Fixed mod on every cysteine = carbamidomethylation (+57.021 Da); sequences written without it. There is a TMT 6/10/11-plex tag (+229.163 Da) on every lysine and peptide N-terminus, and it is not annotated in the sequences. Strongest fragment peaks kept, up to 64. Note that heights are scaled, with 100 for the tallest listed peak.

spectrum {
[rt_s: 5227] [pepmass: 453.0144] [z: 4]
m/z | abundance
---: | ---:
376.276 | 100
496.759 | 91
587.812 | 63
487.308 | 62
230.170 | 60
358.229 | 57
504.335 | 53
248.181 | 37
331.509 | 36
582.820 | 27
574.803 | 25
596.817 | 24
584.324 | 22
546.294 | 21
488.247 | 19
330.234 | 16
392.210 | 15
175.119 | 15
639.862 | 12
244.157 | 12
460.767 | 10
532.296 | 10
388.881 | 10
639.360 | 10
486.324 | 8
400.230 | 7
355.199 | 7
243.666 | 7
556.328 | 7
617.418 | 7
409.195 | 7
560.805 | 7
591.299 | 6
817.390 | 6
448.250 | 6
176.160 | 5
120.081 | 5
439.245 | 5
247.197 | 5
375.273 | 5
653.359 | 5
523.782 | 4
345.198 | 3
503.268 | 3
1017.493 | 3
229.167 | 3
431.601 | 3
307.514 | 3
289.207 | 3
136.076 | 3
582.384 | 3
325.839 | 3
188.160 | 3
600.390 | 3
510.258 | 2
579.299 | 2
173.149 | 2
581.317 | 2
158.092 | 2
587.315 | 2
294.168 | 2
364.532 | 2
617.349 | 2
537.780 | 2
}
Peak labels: y1 +K (376.276), y2 +Q (504.335), y3 +L (617.418), b1 +Q (358.229), b3 +PE (584.324), b5²⁺ +HR (439.245), b6²⁺ +D (496.759), b6³⁺ (331.509), b7²⁺ +V (546.294), b7³⁺ (364.532), b8²⁺ +T (596.817), b9²⁺ +L (653.359), y2-H2O (486.324), y2-NH3 (487.308), y2-NH3²⁺ (244.157), y3-NH3 (600.390), b6-NH3²⁺ (488.247), b7-NH3²⁺ (537.780), b8-H2O²⁺ (587.812), a1 (330.234), a3 (556.328), internal HR (294.168), internal HRD (409.195), whole tag (230.170)
Sequence: QPEHRDVTLQK
Match probability: 0.99
PTMs: only the fixed ones
Monoisotopic mass: 1808.0310 Da
Cleavages seen: 8 of 10
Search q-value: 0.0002
Protein: Periplakin (PPL, O60437)
Position in protein: 64-74
Taxon: Homo sapiens
Observed mass: 1808.028 Da
Residues whose order the peaks leave open: P2-E3, H4-R5

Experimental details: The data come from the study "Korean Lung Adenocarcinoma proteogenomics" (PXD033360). The sample comes from Homo sapiens. Conditions of this sample: material: lung tissue; clinical group: never-smoker lung adenocarcinoma without EGFR or ALK alteration; extract: tryptic peptides, high-pH reversed-phase fraction, global proteome; fraction: 10. Proteins were cut into peptides with trypsin. These are HCD spectra acquired on Q Exactive.